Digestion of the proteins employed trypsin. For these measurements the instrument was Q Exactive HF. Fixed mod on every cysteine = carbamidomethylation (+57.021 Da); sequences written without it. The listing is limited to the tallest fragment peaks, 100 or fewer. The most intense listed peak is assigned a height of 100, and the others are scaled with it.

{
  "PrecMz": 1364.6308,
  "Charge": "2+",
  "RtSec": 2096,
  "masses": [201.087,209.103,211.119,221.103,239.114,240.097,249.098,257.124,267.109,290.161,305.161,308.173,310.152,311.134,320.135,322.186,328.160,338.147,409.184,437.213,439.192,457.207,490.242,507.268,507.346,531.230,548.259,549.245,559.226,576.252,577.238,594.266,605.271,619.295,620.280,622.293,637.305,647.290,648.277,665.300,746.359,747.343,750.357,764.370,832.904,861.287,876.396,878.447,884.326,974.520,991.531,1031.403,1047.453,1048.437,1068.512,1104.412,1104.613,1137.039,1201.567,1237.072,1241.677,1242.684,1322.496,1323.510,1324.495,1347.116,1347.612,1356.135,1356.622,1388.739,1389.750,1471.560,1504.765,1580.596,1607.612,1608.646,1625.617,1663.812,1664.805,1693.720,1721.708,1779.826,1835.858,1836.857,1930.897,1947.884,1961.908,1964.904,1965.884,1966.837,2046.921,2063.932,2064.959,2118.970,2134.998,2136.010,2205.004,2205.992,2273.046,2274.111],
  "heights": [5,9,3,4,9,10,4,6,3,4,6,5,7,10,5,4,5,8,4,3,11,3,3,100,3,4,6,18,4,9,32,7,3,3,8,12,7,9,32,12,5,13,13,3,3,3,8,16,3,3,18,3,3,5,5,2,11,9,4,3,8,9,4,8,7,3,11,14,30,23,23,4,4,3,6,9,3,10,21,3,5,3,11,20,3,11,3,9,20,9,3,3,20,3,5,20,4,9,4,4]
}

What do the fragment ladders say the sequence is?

With a charge of 2+, the precursor at m/z 1364.6308 amounts to 2727.247 Da as a neutral molecule.

y series, read from the C-terminus, beginning at water plus a proton (19.018):
y2 322.186: +303.168 = perhaps F + R (order unknown)
y4 507.268: +185.082 = perhaps A + N, or G + Q (order unknown)
y5 622.293: +115.025 = D
y6 750.357: +128.064 = Q
y7 878.447: +128.090 = K
y8 991.531: +113.084 = L/I
y9 1104.613: +113.082 = L/I
y10 1241.677: +137.064 = H
y11 1388.739: +147.062 = F
y13 1663.812: +275.073 = perhaps C(+57.02) + D (order unknown)
y15 1835.858: +172.046 = perhaps D + G (order unknown)
y16 1964.904: +129.046 = E
y18 2134.998: +170.094 = perhaps A + V, or G + L/I (order unknown)
Going from the last y ion to the whole peptide (MH+): 593.26 = an unassigned stretch

b series, reading in from the N-terminus, initial value a proton (1.007):
b2 257.124: +256.117 = a gap consistent with Q + Q
b3 328.160: +71.036 = A
b4 457.207: +129.047 = E
b5 594.266: +137.059 = H
b6 665.300: +71.034 = A
b7 764.370: +99.070 = V

These steps get as far as (256.117 Da)AEHAVE(172.046 Da)(275.073 Da)FHLLKQD(185.082 Da)(303.168 Da), leaving the gaps open. Each L may be isoleucine.

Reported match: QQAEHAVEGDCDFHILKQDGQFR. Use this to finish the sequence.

The gap of 256.117 is QQ, calculated 256.117.
The gap of 172.046 is GD, calculated 172.048.
The gap of 275.073 is C[Carbamidomethyl]D, calculated 275.058.
The gap of 185.082 is GQ, calculated 185.080.
The gap of 303.168 is FR, calculated 303.170.
The whole peptide comes to 2727.246 Da, against 2727.247 measured.

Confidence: 99%
Explained peaks: 507.268 is y4; 648.277 is b6-NH3; 577.238 is b5-NH3; 1389.750 is y11+i; 1388.739 is y11; 1836.857 is y15+i; 991.531 is y8; 878.447 is y7; 1356.135 is prec-NH3²⁺; 750.357 is y6; 747.343 is b7-NH3; 665.300 is b6; 622.293 is y5; 1104.613 is y9; 1947.884 is y16-NH3; 439.192 is b4-H2O; 1835.858 is y15; 311.134 is b3-NH3; 1663.812 is y13; 240.097 is b2-NH3; 1964.904 is y16; 647.290 is b6-H2O; 2205.992 is b19-NH3+i; 576.252 is b5-H2O; 209.103 is int HA; 1242.684 is y10+i; 239.114 is b2-H2O; 876.396 is b8-NH3; 338.147 is int AEH; 1323.510 is b12-NH3; 1241.677 is y10; 637.305 is a6; 310.152 is b3-H2O; 594.266 is b5; 305.161 is y2-NH3; 1607.612 is b14-NH3; 257.124 is b2; 1048.437 is b10-NH3; 320.135 is int AEH-H2O; 746.359 is b7-H2O; 2134.998 is y18; 308.173 is int HAV; 201.087 is int AE; 328.160 is b3; 2205.004 is b19-NH3; 409.184 is int AEHA; 1322.496 is b12-H2O; 322.186 is y2; 249.098 is int EH-H2O; 437.213 is int EHAV; 457.207 is b4; 267.109 is int EH; 2046.921 is y17-NH3; 2063.932 is y17; 1961.908 is b17-NH3; 490.242 is y4-NH3; 974.520 is y8-NH3; 605.271 is y5-NH3; 764.370 is b7; 1047.453 is b10-H2O